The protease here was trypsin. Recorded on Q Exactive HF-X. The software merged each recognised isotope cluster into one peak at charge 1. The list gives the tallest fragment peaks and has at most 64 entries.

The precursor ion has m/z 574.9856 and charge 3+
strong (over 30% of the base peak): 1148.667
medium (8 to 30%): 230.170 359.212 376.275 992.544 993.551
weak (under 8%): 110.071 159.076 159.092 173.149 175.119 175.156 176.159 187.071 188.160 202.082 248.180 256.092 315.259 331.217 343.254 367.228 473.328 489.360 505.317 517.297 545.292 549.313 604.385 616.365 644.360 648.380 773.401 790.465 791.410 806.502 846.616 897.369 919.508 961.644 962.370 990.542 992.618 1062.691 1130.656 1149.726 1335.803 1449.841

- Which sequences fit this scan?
  DASNWSTDK(+229.16)LK(+229.16)
ID confidence: 0.99

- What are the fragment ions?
  376.28 y(1); 489.36 y(2); 846.62 y(3); 961.64 y(4); 1062.69 y(5); 1149.73 y(6); 1335.80 y(7); 1449.84 y(8); 187.07 b(2); 256.09 b(3)-H2O; 159.08 a(2); 159.09 imm. W; 230.17 cleaved tag

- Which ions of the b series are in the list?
  b2.

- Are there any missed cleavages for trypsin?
  It contains 1, located after K9.